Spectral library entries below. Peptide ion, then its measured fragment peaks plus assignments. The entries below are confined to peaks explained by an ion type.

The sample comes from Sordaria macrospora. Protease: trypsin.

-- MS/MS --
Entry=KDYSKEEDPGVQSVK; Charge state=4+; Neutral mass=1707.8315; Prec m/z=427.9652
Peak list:
129.102	606 = y1-H2O
130.086	240 = y1-NH3
136.076	83 = Y immonium
147.113	420 = y1
155.081	76 = internal-PG
222.135	42 = y4-H2O^2
226.118	64 = b2-H2O
244.129	75 = b2
246.181	166 = y2
297.156	137 = internal-VQS-H2O
315.165	108 = internal-VQS
333.212	397 = y3
407.193	75 = b3
443.261	356 = y4-H2O
444.245	717 = y4-NH3
461.271	569 = y4
494.225	59 = b4
498.218	557 = b8^2
560.340	184 = y5
617.362	205 = y6
978.402	136 = b8-NH3
1149.496	999 = b10
Certainty: 0.99

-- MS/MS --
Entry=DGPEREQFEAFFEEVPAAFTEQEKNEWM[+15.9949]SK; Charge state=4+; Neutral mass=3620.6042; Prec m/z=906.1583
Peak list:
259.092	48 = internal-EE
277.118	132 = internal-FE
406.159	88 = internal-FEE
567.258	50 = y4
810.348	41 = y6
812.353	102 = b7
897.404	39 = y15-H2O^2
897.915	47 = y15-NH3^2
938.439	42 = y7
959.421	86 = b8
1088.465	211 = b9
1141.490	53 = b10-H2O
1159.503	569 = b10
1306.577	330 = b11
1324.570	34 = y10
1425.626	74 = y11
1454.642	34 = b25-H2O^2
1572.690	47 = y12
1643.741	72 = y13
1811.821	999 = y15
1910.887	126 = y16
2039.943	88 = y17
2168.983	85 = y18
Certainty: 0.99

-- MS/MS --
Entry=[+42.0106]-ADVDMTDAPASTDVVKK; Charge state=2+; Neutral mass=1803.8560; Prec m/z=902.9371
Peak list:
129.103	73 = y1-H2O
147.113	41 = y1
187.108	58 = internal-DV-CO
215.103	116 = internal-DV
229.082	157 = b2
275.208	87 = y2
300.155	219 = a3
328.150	366 = b3
330.130	301 = internal-DVD
348.121	76 = internal-DMT
374.275	48 = y3
443.178	675 = b4
472.204	54 = internal-PASTD
473.344	64 = y4
571.272	67 = internal-PASTDV
574.219	145 = b5
657.255	78 = b6-H2O
675.265	87 = b6
772.278	51 = b7-H2O
776.451	69 = y7
847.480	42 = y8
944.540	999 = y9
1015.577	408 = y10
1130.603	370 = y11
1231.651	476 = y12
1362.683	182 = y13
1477.715	291 = y14
Certainty: 0.99

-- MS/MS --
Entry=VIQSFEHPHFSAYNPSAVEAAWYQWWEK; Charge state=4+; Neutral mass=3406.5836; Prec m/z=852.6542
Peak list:
258.147	65 = y2-H2O
276.156	73 = y2
292.128	63 = internal-YQ
462.234	223 = y3
478.208	98 = internal-WYQ
648.314	293 = y4
759.351	127 = y5-NH3
776.371	182 = y5
841.419	65 = b7
939.435	518 = y6
1107.514	69 = y7-H2O
1125.517	439 = y7
1196.553	282 = y8
1249.568	102 = y9-H2O
1267.592	195 = y9
1396.639	104 = y10
1543.737	255 = b13
1657.775	999 = b14
1823.846	495 = b16-H2O
1894.882	699 = b17-H2O
1912.886	588 = b17
2011.957	200 = b18
2141.014	245 = b19
2212.044	130 = b20
Certainty: 0.99

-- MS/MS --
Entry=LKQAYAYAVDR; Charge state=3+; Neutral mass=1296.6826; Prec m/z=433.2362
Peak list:
101.071	34 = Q immonium
136.076	999 = Y immonium
175.119	324 = y1
200.104	32 = internal-QA
207.113	169 = internal-AY-CO
235.108	105 = internal-AY
242.185	24 = b2
273.119	76 = y2-NH3
290.146	138 = y2
306.145	33 = internal-AYA
312.161	30 = y5^2
363.165	59 = internal-QAY
370.250	22 = b3
389.215	407 = y3
441.286	48 = b4
460.252	732 = y4
562.299	43 = b10^2
604.348	55 = b5
623.315	396 = y5
658.354	32 = b6-NH3
675.383	123 = b6
694.353	161 = y6
Certainty: 0.99